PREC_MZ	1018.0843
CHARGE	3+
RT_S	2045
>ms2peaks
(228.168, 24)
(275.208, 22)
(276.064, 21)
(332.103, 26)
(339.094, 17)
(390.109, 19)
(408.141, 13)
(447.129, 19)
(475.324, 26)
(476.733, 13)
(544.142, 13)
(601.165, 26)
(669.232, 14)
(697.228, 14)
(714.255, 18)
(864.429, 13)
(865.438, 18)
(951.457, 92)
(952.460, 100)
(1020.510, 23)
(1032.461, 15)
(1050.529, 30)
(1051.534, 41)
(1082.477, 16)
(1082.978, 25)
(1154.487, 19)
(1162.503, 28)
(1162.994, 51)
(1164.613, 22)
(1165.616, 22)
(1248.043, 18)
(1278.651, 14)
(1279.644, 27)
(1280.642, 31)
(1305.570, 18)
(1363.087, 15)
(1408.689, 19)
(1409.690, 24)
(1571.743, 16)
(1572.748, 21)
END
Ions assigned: y2 (275.21), b3 (332.10), internal-NC[+57.0215]D (390.11), internal-YED (408.14), b4 (447.13), y4 (475.32), b5-NH3 (544.14), b6-NH3 (601.17), b7-NH3 (714.26), y7 (864.43), y8 (951.46), y8 iso1 (952.46), y9 (1050.53), y11 (1278.65)
Sequence: GNC[+57.0215]DNGLC[+57.0215]TNSC[+57.0215]EYEDLVSNC[+57.0215]DSLKK
Estimated probability: 0.90
Close rivals: none
PTMs: carbamidomethylation on C3, carbamidomethylation on C8, carbamidomethylation on C12 and carbamidomethylation on C21 | Chemical formula: C119H190N36O50S4 | Mass error: -0.1 ppm | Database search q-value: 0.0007 | From protein: Cysteine-rich secretory protein 3 (CRISP3, O19010) | Location: 196-221 | Cleavage: one end was not made by the enzyme | Stretches of unproven order: G1-C3, N5-E15, D16-L17, N20-D22, S23-L24

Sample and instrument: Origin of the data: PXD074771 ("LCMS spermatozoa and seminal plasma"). The sample under study is from Equus caballus. Conditions of this sample: material: seminal plasma. Proteolytic enzyme: trypsin. Fragment spectra were generated by HCD and measured on Q Exactive HF.